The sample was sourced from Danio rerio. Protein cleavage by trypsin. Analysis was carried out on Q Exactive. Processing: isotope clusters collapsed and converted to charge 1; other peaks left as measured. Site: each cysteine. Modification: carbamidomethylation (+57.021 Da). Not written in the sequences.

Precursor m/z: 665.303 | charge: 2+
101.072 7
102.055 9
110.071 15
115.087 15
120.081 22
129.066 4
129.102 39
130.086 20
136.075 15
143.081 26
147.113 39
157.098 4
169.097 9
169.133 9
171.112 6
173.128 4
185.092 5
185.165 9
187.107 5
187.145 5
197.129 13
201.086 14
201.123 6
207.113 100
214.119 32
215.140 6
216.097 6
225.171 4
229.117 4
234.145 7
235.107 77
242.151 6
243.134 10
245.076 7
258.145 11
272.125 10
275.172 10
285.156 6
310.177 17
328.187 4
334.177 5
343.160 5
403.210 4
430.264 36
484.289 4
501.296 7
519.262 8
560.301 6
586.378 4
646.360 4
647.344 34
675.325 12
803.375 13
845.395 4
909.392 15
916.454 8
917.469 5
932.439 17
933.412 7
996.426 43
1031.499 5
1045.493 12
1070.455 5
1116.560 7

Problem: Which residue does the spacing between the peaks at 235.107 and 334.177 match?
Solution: Observed 99.070, residue mass 99.068, matched to valine (V).

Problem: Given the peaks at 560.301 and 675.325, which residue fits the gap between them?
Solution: The spacing of 115.024 matches aspartate (D), whose residue mass is 115.027.

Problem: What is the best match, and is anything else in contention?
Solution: SFVSSM[Oxidation]DEGVQK
How sure: 0.99
Close rivals: none found

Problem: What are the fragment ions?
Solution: 207.113: a2, 235.107: b2, 996.426: y9, 129.102: y1-H2O, 147.113: y1, 120.081: imm(F), 130.086: y1-NH3, 909.392: y8, 675.325: y6, 258.145: y2-NH3, 275.172: y2, 169.097: int VS-H2O, 102.055: imm(E), 101.072: imm(Q), 245.076: int DE, 285.156: int GVQ, 560.301: y5, 187.107: int VS, 1031.499: y10-CH4SO, 334.177: b3, 157.098: int GV, 845.395: y8-CH4SO